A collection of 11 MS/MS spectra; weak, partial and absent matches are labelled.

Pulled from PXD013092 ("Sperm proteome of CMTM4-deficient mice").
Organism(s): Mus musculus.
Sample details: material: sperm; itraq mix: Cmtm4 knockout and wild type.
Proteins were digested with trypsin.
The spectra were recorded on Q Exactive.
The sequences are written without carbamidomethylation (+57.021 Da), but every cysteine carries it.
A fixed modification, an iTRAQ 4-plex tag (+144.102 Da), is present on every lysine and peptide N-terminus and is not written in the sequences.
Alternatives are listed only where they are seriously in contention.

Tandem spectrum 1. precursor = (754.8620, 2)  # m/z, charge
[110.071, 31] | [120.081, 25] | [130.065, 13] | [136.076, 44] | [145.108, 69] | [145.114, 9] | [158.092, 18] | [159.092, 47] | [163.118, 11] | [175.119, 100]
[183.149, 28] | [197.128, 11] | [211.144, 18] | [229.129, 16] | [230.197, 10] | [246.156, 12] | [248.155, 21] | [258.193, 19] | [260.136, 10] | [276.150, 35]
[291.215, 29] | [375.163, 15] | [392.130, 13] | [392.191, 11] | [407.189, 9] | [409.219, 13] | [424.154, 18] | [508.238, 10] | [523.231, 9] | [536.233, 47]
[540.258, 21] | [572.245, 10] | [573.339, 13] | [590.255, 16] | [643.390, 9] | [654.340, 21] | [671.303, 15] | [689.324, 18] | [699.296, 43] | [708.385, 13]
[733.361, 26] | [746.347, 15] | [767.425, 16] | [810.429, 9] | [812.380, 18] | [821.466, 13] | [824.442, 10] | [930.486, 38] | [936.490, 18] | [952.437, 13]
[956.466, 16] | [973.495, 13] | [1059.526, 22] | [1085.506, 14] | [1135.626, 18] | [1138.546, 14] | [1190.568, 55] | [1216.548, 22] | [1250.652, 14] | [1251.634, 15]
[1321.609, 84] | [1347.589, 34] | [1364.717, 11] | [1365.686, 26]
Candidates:
1. MMEYLR[+0.9840]MYAR - high
Precursor error: -0.9 ppm | Order taken from the database: none
Fragment ions: y(1)+ (175.119), intact tag (145.108), b(3)+ (536.233), immonium Y (136.076), b(4)+ (699.296), b(1)+ (276.150), y(9)-NH3+ (1216.548), y(4)+ (540.258), a(1)+ (248.155), int(MEY) (424.154), b(5)+ (812.380), y(1)-NH3+ (158.092), y(7)-NH3+ (956.466), y(2)-NH3+ (229.129), parent-NH3++ (746.347), a(4)+ (671.303), y(8)-NH3+ (1085.506), y(3)+ (409.219), b(6)-NH3+ (952.437), y(7)+ (973.495), y(2)+ (246.156), y(3)-NH3+ (392.191), a(3)+ (508.238), y(4)-NH3+ (523.231), y(6)+ (810.429), b(2)+ (407.189)

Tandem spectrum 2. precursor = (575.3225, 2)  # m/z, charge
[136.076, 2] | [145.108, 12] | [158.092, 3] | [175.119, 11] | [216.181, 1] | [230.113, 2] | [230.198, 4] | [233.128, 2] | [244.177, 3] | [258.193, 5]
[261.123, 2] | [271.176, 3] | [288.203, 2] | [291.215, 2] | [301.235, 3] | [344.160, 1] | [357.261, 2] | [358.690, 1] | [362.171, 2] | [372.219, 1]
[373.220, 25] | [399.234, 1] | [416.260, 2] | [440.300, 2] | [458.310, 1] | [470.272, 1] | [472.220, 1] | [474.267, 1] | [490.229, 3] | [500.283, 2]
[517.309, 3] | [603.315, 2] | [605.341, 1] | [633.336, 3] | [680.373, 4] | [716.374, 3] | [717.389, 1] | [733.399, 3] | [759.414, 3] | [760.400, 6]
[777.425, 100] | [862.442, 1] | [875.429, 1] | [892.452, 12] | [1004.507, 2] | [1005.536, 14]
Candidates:
1. LDPYTQLR - very high
Precursor error: -0.6 ppm | From protein: EF-hand domain-containing protein 1 (Efhc1, Q9D9T8) | Order taken from the database: none
Fragment ions: y(6)+ (777.425), b(2)+ (373.220), y(7)+ (892.452), intact tag (145.108), y(1)+ (175.119), y(6)-NH3+ (760.400), b(1)+ (258.193), a(1)+ (230.198), y(5)+ (680.373), y(4)+ (517.309), int(PYTQ) (490.229), b(4)+ (633.336), y(1)-NH3+ (158.092), b(5)-H2O+ (716.374), y(6)-H2O+ (759.414), y(2)-NH3+ (271.176), immonium Y (136.076), y(2)+ (288.203), int(TQ) (230.113), int(PYTQL) (603.315), int(PY-CO) (233.128), int(PY) (261.123), int(PYT) (362.171), y(4)-NH3+ (500.283), y(3)+ (416.260), a(4)+ (605.341), int(PYT-H2O) (344.160), y(7)-NH3+ (875.429), b(3)+ (470.272), b(6)+ (862.442), y(3)-NH3+ (399.234)

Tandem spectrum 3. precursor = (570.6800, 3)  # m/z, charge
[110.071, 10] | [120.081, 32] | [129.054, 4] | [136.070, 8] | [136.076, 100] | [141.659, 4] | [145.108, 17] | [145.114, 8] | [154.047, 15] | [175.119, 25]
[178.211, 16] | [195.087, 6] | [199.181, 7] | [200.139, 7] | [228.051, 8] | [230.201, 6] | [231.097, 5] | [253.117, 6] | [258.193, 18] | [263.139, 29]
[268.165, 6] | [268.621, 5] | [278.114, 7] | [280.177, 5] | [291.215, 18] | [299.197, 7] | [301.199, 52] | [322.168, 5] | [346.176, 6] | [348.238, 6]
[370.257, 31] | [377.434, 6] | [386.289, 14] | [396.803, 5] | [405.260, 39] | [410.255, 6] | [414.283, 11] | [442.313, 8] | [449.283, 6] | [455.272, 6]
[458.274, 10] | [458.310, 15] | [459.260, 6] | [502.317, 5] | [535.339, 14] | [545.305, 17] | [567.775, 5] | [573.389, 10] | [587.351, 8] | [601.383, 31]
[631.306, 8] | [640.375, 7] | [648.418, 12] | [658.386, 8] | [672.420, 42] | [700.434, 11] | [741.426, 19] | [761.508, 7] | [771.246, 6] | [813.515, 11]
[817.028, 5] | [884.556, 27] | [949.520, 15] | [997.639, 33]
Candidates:
1. LFPVAYNLIKPF - very high
Precursor error: +1.3 ppm | From protein: SEC14-like protein 2 (Sec14l2, Q99J08) | Order taken from the database: Y6-N7, P11-F12
Fragment ions: immonium Y (136.076), b(5)+ (672.420), b(2)+ (405.260), immonium F (120.081), b(4)+ (601.383), y(2)+ (263.139), b(1)+ (258.193), intact tag (145.108), b(7)+ (949.520), y(3)+ (535.339), y(4)+ (648.418), a(4)+ (573.389), y(5)+ (761.508), int(PVA) (268.165), a(1)+ (230.201), b(3)+ (502.317)

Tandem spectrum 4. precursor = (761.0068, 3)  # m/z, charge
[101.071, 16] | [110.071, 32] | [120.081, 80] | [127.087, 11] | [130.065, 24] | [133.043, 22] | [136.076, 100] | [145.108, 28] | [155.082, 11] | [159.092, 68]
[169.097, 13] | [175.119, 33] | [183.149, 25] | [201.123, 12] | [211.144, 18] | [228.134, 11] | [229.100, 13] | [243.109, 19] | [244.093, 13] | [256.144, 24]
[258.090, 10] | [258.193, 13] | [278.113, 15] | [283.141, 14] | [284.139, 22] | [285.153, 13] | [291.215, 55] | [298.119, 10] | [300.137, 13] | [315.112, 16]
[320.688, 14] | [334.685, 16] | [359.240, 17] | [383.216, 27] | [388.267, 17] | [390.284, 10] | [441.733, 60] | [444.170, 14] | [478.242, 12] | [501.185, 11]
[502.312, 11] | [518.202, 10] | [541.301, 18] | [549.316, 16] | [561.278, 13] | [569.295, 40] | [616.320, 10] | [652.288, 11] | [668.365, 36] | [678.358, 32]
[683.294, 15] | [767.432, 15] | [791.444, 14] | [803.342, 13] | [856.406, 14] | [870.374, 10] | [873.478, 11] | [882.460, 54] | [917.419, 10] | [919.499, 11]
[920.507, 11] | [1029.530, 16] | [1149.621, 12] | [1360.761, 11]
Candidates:
1. THWVVDFYAPWCGPCQN - high
Precursor error: -0.7 ppm | From protein: DnaJ homolog subfamily C member 10 (Dnajc10, Q9DC23) | Order taken from the database: T1-H2, Y8-G13, P14-N17
Fragment ions: immonium Y (136.076), immonium F (120.081), immonium W (159.092), b(6)++ (441.733), b(6)+ (882.460), b(3)+ (569.295), b(4)+ (668.365), immonium H (110.071), intact tag (145.108), b(2)+ (383.216), int(PW-CO) (256.144), immonium C(cam) (133.043), int(PW) (284.139), y(2)-H2O+ (243.109), a(3)+ (541.301), immonium Q (101.071), b(4)++ (334.685), b(7)+ (1029.530), int(CGP) (315.112), b(5)+ (767.432), int(PWC) (444.170), y(2)-NH3+ (244.093), b(3)++ (285.153), int(AP) (169.097), int(GP-CO) (127.087), int(GP) (155.082), int(PC) (258.090), y(4)+ (518.202)

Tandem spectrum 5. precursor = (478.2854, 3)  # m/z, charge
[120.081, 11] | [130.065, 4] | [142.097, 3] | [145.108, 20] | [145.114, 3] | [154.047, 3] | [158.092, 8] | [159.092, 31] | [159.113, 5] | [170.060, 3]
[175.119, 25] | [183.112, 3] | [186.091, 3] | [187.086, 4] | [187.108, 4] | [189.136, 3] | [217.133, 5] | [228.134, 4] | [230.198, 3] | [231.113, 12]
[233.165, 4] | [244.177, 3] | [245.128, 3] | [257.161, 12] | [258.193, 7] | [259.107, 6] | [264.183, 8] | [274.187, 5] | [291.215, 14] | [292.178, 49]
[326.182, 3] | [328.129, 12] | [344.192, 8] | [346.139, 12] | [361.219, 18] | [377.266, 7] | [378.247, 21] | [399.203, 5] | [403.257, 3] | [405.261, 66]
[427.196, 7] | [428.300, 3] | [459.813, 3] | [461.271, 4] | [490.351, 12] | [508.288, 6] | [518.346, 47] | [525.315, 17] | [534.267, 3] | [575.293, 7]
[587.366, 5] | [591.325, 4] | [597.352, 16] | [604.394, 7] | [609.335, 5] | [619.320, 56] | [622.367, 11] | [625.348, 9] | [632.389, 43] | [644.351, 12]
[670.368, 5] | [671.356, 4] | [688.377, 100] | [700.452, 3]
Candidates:
1. FILNLPT[-18.0106]FSVR - high
Precursor error: -1.1 ppm | From protein: Proteasome subunit beta type-2 (Psmb2, Q9R1P3) | Order taken from the database: none
Fragment ions: y(6)+ (688.377), b(2)+ (405.261), b(1)+ (292.178), b(3)+ (518.346), b(4)+ (632.389), y(1)+ (175.119), intact tag (145.108), y(3)+ (361.219), int(T[-18.0106]F) (231.113), a(3)+ (490.351), y(2)-NH3+ (257.161), immonium F (120.081), y(3)-NH3+ (344.192), a(1)+ (264.183), y(1)-NH3+ (158.092), a(2)+ (377.266), a(4)+ (604.394), y(4)+ (508.288), int(SV-CO) (159.113), y(6)-H2O+ (670.368), y(2)+ (274.187), int(LN) (228.134), y(5)+ (591.325), y(6)-NH3+ (671.356), int(SV) (187.108)

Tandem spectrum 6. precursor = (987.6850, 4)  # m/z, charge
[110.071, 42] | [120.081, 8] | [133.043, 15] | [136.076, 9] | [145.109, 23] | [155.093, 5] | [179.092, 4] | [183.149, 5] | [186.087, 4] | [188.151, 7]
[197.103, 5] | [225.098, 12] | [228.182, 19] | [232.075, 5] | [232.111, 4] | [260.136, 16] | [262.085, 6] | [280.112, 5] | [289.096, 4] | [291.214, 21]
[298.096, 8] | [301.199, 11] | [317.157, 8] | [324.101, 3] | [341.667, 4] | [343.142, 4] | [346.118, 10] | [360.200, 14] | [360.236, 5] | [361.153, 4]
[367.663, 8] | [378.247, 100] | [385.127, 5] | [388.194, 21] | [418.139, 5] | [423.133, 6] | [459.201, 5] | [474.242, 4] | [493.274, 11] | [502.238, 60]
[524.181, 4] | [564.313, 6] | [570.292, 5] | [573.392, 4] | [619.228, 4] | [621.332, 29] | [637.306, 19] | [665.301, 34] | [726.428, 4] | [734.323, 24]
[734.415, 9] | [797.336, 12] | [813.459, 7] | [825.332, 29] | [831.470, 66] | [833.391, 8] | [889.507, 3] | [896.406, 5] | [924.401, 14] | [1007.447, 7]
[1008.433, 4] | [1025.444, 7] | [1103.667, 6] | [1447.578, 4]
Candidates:
1. DGANYCVTCFDSHCAN[+0.9840]ICQECHKPIGADSK - low
2. DGANYCVTCFDSHCANICQ[+0.9840]ECHKPIGADSK - very low
3. DGANYCVTCFDSHCANICQECHKPIGADSK with an M+1 precursor - very low
From protein: Four and a half LIM domains 4 (Fhl4, Q8CDC8)
Fragment ions (first sequence): y(2)+ (378.247), y(7)+ (831.470), b(4)+ (502.238), immonium H (110.071), b(5)+ (665.301), b(6)+ (825.332), y(5)+ (621.332), intact tag (145.109), y(1)+ (291.214), b(3)+ (388.194), a(5)+ (637.306), b(1)+ (260.136), immonium C(cam) (133.043), b(7)+ (924.401), a(3)+ (360.200), a(6)+ (797.336), int(SH) (225.098), y(3)+ (493.274), immonium Y (136.076), y(6)+ (734.415), immonium F (120.081), b(2)+ (317.157), int(HC) (298.096), b(8)+ (1025.444), y(7)-H2O+ (813.459), b(8)-H2O+ (1007.447), int(CFD) (423.133), y(8)+ (1103.667), int(TC) (262.085), y(4)+ (564.313), int(CHK) (570.292), int(CA) (232.075), a(7)+ (896.406), int(CQE) (418.139), y(2)-H2O+ (360.236), int(SHC) (385.127), int(SH-CO) (197.103), int(CVT-H2O) (343.142), int(CVT) (361.153), int(CQ) (289.096), a(4)+ (474.242), int(AN) (186.087), b(11)+ (1447.578), int(TCFD) (524.181), int(YC) (324.101)

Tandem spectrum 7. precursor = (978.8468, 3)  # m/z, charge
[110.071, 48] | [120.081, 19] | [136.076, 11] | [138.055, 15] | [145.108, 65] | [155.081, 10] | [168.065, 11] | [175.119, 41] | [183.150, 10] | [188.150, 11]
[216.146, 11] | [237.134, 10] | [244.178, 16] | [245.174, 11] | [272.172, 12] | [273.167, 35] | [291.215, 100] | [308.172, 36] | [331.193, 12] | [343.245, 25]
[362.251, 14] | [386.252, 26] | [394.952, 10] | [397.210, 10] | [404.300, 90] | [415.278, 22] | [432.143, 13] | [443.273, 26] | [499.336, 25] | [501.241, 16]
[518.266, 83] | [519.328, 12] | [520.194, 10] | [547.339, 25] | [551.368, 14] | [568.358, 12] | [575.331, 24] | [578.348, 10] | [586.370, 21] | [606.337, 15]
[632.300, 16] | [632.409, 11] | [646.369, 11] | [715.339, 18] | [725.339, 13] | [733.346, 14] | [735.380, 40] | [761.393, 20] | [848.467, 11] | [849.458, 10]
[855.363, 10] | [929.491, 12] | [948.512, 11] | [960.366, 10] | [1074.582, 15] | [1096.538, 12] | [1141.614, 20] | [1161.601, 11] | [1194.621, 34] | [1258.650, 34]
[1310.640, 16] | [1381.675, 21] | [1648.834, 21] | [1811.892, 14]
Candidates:
1. QGLYELSANNFELHVSQGNHFIK with an M+1 precursor - high
From protein: Thioredoxin domain-containing protein 5 (Txndc5, Q91W90) | Order taken from the database: G2-L3, S7-V15, S16-H20
Fragment ions: y(1)+ (291.215), y(2)+ (404.300), intact tag (145.108), immonium H (110.071), b(5)+ (735.380), b(1)+ (273.167), b(3)+ (443.273), a(3)+ (415.278), immonium F (120.081), y(8)+ (1074.582), b(4)+ (606.337), y(3)+ (551.368), b(6)+ (848.467), immonium Y (136.076), a(1)+ (245.174)

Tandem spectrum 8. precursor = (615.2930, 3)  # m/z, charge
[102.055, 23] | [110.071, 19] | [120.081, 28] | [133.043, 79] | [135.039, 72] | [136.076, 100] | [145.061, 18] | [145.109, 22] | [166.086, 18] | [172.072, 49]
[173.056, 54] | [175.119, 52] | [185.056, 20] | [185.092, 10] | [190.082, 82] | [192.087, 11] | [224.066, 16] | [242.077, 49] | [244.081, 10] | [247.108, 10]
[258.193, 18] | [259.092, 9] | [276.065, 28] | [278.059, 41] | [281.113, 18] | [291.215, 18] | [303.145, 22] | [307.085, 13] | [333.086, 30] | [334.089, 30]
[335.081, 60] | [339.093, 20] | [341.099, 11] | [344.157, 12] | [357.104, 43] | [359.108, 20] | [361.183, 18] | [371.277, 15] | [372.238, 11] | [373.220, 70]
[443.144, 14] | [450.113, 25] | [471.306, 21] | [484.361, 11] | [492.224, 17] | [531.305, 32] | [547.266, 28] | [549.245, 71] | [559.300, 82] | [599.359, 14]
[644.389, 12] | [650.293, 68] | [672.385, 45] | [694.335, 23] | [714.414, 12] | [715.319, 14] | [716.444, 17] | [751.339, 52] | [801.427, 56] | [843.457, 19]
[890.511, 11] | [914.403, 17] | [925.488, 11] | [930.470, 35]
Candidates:
1. IDWIEEYTTGMADR - very high
Precursor error: -0.4 ppm | From protein: Alpha-1,3/1,6-mannosyltransferase ALG2 (Alg2, Q9DBE8) | Order taken from the database: A12-D13
Fragment ions: immonium Y (136.076), b(3)+ (559.300), y(5)+ (549.245), b(2)+ (373.220), y(6)+ (650.293), b(5)+ (801.427), y(1)+ (175.119), y(7)+ (751.339), b(4)+ (672.385), b(6)+ (930.470), a(3)+ (531.305), immonium E (102.055), intact tag (145.109), b(1)+ (258.193), y(3)+ (361.183), y(8)+ (914.403), y(4)+ (492.224), y(3)-NH3+ (344.157), a(4)+ (644.389)

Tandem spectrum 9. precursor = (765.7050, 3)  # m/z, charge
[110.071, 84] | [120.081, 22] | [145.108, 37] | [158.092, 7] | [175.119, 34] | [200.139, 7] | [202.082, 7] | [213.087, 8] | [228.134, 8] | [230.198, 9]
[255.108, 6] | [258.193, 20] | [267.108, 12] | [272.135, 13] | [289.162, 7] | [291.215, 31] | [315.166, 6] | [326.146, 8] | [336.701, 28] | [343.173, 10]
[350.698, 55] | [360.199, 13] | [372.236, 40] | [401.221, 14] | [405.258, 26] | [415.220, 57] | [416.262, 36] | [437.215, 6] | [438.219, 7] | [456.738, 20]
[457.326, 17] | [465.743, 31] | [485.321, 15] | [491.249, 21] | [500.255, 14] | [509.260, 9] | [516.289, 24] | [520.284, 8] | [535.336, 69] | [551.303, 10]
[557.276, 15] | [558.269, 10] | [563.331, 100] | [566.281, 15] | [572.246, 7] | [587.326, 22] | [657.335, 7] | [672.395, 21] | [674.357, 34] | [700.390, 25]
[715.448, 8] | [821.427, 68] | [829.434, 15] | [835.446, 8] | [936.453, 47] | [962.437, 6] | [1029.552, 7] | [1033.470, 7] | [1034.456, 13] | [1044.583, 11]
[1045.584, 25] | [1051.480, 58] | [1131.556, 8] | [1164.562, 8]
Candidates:
1. LTGFHETSNIN[+0.9840]DFSAGVANR - very high
Precursor error: -5.1 ppm | From protein: Glutamine synthetase (Glul, P15105) | Order taken from the database: T2-G3, G16-V17
Fragment ions: b(4)+ (563.331), immonium H (110.071), a(4)+ (535.336), y(8)+ (821.427), y(10)+ (1051.480), b(6)++ (415.220), b(5)++ (350.698), y(9)+ (936.453), intact tag (145.108), b(3)+ (416.262), y(7)+ (674.357), y(1)+ (175.119), b(7)++ (465.743), b(5)+ (700.390), y(5)+ (516.289), immonium F (120.081), y(6)+ (587.326), a(5)+ (672.395), b(7)-H2O++ (456.738), b(1)+ (258.193), b(6)+ (829.434), b(9)-H2O++ (557.276), b(9)++ (566.281), b(8)-H2O++ (500.255), y(3)+ (360.199), y(2)-NH3+ (272.135), y(10)-NH3+ (1034.456), int(HE) (267.108), y(3)-NH3+ (343.173), a(1)+ (230.198), b(8)++ (509.260), y(11)+ (1164.562), int(NI) (228.134), b(9)+ (1131.556), y(7)-NH3+ (657.335), y(1)-NH3+ (158.092), int(NI-CO) (200.139), int(SN) (202.082), y(10)-H2O+ (1033.470), y(2)+ (289.162), int(SNI) (315.166)

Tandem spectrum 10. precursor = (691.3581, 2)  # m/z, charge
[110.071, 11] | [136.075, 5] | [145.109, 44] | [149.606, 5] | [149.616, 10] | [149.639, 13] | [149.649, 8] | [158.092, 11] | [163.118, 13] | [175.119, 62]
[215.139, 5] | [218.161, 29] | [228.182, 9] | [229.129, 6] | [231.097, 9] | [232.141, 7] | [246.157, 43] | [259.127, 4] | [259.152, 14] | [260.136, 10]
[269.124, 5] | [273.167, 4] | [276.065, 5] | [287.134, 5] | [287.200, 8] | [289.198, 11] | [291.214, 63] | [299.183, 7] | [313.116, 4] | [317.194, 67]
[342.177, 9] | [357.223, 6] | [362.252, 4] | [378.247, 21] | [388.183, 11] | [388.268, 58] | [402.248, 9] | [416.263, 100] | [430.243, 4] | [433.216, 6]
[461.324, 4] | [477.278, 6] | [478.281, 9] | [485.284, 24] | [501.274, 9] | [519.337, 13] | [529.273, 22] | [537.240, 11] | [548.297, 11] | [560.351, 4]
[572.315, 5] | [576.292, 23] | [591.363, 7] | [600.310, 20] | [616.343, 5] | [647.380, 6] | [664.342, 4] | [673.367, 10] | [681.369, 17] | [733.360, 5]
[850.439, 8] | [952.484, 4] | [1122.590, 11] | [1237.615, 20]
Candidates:
1. N[+0.9840]GLAAEPGPTGPR - high
Precursor error: -7.4 ppm | From protein: Sphingosine-1-phosphate phosphatase 1 (Sgpp1, Q9JI99) | Order taken from the database: G2-L3, P7-P9, T10-P12
Fragment ions: y(1)+ (175.119), intact tag (145.109), y(7)+ (681.369), y(12)+ (1122.590), y(1)-NH3+ (158.092), b(1)+ (260.136), b(4)+ (501.274), a(3)+ (402.248), a(1)+ (232.141), b(5)+ (572.315), b(3)+ (430.243), b(9)+ (952.484), y(7)-NH3+ (664.342)

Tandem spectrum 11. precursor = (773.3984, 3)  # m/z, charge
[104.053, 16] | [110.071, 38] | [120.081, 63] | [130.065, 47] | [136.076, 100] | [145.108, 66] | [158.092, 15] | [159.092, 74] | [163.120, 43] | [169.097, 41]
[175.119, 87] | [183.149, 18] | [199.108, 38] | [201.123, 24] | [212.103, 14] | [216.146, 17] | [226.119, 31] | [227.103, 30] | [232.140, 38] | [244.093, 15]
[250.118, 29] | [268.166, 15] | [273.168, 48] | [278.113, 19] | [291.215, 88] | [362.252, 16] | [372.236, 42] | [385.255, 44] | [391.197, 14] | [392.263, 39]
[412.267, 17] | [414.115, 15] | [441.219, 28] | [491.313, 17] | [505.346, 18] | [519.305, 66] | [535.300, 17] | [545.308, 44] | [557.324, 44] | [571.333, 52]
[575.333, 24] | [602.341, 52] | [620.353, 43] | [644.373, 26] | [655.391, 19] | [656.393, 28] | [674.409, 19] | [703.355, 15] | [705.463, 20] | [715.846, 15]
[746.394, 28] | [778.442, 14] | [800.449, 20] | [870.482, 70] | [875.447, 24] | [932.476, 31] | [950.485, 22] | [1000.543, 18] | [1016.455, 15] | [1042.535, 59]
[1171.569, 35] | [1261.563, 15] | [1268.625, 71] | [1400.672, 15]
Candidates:
1. QVFTWSGVPEGDGLEWPIR with an M+1 precursor - very high
From protein: Palmitoyltransferase ZDHHC6 (Zdhhc6, Q9CPV7) | Order taken from the database: W5-G7, G11-D12, G13-E15, P17-I18
Fragment ions: y(1)+ (175.119), immonium W (159.092), y(11)+ (1268.625), y(7)+ (870.482), b(3)+ (519.305), intact tag (145.108), immonium F (120.081), y(9)+ (1042.535), y(4)+ (571.333), b(4)-H2O+ (602.341), b(1)+ (273.168), y(3)+ (385.255), b(4)+ (620.353), b(2)+ (372.236), int(PE-CO) (199.108), y(10)+ (1171.569), b(7)-H2O+ (932.476), int(PE) (227.103), b(6)-H2O+ (875.447), b(7)+ (950.485), a(3)+ (491.313), y(1)-NH3+ (158.092)